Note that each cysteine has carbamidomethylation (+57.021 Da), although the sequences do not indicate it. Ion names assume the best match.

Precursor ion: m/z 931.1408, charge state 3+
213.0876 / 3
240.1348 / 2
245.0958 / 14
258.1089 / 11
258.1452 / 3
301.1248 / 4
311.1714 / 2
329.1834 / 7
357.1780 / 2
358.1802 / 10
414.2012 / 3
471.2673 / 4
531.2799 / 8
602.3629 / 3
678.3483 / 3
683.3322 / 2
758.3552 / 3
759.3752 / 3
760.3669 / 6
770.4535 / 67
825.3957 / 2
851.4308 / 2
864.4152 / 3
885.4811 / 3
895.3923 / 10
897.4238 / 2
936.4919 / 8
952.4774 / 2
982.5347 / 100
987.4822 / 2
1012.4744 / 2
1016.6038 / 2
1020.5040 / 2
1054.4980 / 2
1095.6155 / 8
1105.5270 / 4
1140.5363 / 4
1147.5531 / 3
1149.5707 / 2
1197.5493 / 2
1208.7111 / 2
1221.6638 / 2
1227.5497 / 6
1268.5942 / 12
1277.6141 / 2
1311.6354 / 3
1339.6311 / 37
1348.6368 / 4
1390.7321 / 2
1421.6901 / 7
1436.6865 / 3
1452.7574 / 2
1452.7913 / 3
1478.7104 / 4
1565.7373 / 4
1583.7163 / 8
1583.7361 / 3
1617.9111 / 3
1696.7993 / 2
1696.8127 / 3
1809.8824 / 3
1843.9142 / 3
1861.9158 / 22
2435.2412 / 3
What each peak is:
m/z 982.5347: y10
m/z 770.4535: y8
m/z 1339.6311: b14
m/z 245.0958: PM(ox) internal
m/z 1268.5942: b13
m/z 258.1089: b3
m/z 358.1802: PM(ox)L internal
m/z 895.3923: b10
m/z 1095.6155: y11
m/z 1583.7163: b16
m/z 329.1834: a4
m/z 1105.5270: b12
m/z 471.2673: PM(ox)LL internal
m/z 213.0876: PD internal
m/z 1311.6354: a14
m/z 1436.6865: b15
m/z 1809.8824: b18
m/z 885.4811: y9
m/z 602.3629: y6
m/z 1452.7913: y14
m/z 2435.2412: y24
m/z 1696.7993: b17
m/z 1208.7111: y12
m/z 357.1780: b4
Peptide candidates: {"AADVSGGEAHPIYAPM(ox)LLPDPATAAALR": "90%"}
Modified residues: oxidation on M16
Chemical formula: C123H195N33O39S
Calculated mass: 2790.4011 Da
Matched intensity: 69%
Bond coverage: 13 of 27
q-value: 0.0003
Species: Streptomyces rimosus

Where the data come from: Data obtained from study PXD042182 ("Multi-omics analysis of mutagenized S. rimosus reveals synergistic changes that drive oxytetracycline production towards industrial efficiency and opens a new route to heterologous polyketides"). The origin of the sample is Streptomyces rimosus subsp. rimosus. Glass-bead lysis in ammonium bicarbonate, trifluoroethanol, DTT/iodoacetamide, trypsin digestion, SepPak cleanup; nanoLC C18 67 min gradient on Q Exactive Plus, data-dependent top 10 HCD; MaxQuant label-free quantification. Conditions of this sample: material: cells. The digest was prepared with trypsin. Note that fragments of known charge are reported as if singly charged.